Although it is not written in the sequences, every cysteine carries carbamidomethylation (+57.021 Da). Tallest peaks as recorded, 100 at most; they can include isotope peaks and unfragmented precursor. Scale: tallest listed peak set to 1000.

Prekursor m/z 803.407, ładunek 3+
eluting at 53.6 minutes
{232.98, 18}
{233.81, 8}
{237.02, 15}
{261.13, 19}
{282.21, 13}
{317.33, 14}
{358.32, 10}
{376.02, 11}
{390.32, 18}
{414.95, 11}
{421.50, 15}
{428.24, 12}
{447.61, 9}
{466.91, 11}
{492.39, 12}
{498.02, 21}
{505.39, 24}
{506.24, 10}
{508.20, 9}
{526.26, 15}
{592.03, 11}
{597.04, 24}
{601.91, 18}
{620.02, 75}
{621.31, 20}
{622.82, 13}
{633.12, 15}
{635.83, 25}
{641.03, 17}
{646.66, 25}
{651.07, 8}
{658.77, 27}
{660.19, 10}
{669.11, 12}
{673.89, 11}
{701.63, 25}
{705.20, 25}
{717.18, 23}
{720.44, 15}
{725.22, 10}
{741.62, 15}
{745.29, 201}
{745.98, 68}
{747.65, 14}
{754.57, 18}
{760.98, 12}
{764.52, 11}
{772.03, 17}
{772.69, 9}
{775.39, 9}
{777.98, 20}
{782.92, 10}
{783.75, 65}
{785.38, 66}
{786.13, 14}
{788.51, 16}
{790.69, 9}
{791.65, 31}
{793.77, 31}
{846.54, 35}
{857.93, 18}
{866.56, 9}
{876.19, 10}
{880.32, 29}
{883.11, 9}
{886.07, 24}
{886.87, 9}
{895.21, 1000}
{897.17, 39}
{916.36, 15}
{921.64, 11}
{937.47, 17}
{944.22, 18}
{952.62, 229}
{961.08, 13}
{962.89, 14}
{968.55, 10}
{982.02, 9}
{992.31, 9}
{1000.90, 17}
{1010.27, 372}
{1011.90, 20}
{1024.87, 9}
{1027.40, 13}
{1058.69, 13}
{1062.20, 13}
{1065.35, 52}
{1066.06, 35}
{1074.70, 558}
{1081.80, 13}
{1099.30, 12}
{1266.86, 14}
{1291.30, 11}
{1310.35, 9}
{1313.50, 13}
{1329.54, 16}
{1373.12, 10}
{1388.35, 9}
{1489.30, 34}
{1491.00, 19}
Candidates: {"FLEDDPSDPTYTSSLGGKIPIR": "90%"}
Modifications: none
Matched intensity: 63%
Backbone bonds with an ion: 7 of 21
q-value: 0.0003
Observed mass: 2407.199 Da
Residues whose order the peaks leave open: F1-L2, S7-D8, P9-T10, Y11-R22
Peak identities:
y12++	646.66
y14++	745.29
y16++	846.54
y17++	895.21
y17+++	597.04
y18++	952.62
y19++	1010.27
y20++	1074.70
b4+	505.39
b5+	620.02
b6+	717.18
y17-H2O++	886.07
b4+ M+1	506.24

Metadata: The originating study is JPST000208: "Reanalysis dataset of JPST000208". Organism of origin: Homo sapiens. Experimental condition: material: cultured cells; health: colorectal cancer; mixed cell lines: SW480 (non-metastatic) and SW620 (metastatic). Enzyme used for proteolysis: trypsin. Mass spectrometer used: LTQ Orbitrap Velos. Fragment tolerance: 0.5 m/z.